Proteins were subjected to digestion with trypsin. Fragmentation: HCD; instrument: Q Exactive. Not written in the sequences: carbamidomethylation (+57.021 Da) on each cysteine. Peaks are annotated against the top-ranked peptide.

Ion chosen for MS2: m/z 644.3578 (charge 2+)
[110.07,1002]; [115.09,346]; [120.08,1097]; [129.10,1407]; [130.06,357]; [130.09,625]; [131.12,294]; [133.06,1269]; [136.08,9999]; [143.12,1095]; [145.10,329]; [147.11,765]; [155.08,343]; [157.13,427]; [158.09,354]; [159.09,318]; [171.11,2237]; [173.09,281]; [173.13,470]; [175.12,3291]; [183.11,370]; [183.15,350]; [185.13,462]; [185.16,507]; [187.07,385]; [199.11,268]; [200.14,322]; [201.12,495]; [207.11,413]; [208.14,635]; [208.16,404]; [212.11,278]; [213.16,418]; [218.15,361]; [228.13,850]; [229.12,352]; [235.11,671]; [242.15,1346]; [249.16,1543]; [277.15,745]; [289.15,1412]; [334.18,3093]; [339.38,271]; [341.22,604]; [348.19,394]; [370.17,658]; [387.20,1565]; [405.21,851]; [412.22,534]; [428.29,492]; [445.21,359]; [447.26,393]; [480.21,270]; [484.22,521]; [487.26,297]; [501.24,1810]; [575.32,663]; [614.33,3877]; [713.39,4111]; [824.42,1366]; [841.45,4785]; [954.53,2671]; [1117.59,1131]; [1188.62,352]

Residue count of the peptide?
Residues: 11.

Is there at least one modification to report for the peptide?
No, nothing to report.

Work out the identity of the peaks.
175.12: y1, 387.20: y3, 501.24: y4, 614.33: y5, 713.39: y6, 841.45: y7, 954.53: y8, 1117.59: y9, 171.11: b2, 334.18: b3, 447.26: b4, 575.32: b5, 158.09: y1-NH3, 370.17: y3-NH3, 348.19: y6-H2O++, 824.42: y7-NH3, 412.22: y7-H2O++, 143.12: a2, 185.16: int(VI-CO), 200.14: int(QV-CO), 207.11: int(AY-CO), 213.16: int(VI), 228.13: int(QV), 235.11: int(AY), 242.15: int(LQ), 249.16: int(YL-CO), 277.15: int(YL), 341.22: int(LQV), 405.21: int(YLQ), 136.08: immonium Y

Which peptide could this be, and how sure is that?
VAYLQVINPDR
Posterior probability: 0.99

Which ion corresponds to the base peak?
Assignment for m/z 136.08: immonium Y, i.e. the immonium ion of tyrosine.

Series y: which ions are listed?
y1, y3, y4, y5, y6, y7, y8 and y9.

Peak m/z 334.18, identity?
The signal at m/z 334.18 corresponds to b3, namely the first 3 residues (VAY), charge 1+.